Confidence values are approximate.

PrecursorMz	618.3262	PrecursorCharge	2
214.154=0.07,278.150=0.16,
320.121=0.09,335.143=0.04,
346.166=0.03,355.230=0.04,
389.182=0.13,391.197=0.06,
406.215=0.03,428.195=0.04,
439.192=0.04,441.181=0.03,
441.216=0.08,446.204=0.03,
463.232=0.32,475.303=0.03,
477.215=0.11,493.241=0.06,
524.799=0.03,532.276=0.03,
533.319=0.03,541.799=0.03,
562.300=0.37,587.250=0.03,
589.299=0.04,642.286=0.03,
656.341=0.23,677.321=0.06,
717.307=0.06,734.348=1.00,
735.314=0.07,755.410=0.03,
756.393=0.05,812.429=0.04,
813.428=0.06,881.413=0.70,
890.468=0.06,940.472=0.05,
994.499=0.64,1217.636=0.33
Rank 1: QLLFGDVGQMK, 0.99
Modified residues: none | Mass error: -0.1 ppm | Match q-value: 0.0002 | Observed mass: 1234.638 Da | Order not shown by the fragments: Q1-L2, M10-K11
Peak identities: 278.150 y2; 406.215 y3; 463.232 y4; 562.300 y5; 677.321 y6; 734.348 y7; 881.413 y8; 441.216 y8++; 994.499 y9; 355.230 b3; 389.182 y3-NH3; 446.204 y4-NH3; 656.341 b6-H2O; 755.410 b7-H2O; 756.393 b7-NH3; 812.429 b8-H2O; 813.428 b8-NH3; 940.472 b9-H2O; 214.154 a2; 320.121 int(FGD)

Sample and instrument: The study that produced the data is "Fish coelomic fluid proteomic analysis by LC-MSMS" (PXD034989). Protein digestion was performed with trypsin. What were the spectra measured on? timsTOF Pro.